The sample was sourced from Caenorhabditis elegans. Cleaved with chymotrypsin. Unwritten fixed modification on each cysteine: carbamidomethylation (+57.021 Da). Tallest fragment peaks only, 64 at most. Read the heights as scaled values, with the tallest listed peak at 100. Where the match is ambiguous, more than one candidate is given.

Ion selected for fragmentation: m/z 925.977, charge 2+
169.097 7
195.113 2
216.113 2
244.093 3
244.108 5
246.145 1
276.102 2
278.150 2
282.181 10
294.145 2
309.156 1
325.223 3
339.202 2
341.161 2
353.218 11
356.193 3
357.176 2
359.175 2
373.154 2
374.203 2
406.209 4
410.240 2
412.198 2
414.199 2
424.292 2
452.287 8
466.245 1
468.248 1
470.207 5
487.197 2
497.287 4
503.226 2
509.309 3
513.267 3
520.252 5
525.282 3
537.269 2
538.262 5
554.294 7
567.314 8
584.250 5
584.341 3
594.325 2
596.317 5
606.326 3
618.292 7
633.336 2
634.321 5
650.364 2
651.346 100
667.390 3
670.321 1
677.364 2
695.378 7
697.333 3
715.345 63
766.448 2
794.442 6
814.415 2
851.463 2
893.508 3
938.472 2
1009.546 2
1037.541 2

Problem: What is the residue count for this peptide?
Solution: Residue count: 17.

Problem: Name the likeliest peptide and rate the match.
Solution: {"GWPALAVDQVVPPM(+15.99)QNL": 0.99}

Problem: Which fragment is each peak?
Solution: a2 216.113, b2 244.108, y2 246.145, PAL internal 282.181, b3 341.161, PALA internal 353.218, y3-H2O 356.193, y3-NH3 357.176, PM(+15.99)Q internal 373.154, y3 374.203, b4 412.198, AVDQ internal 414.199, PALAV internal 452.287, PPM(+15.99)Q internal 470.207, PM(+15.99)QN internal 487.197, a5 497.287, y4-H2O 503.226, b5 525.282, y5-CH4SO 554.294, PALAVD internal 567.314, PPM(+15.99)QN internal 584.250, b6 596.317, y5 618.292, y6-CH4SO 651.346, y6 715.345, y7 814.415, b9 938.472, a10 1009.546, b10 1037.541

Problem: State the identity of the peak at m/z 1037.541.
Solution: The ion b10 gives the peak at m/z 1037.541; it corresponds to the first 10 residues (GWPALAVDQV), charge 1+.

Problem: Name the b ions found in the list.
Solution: b2, b3, b4, b5, b6, b9 and b10.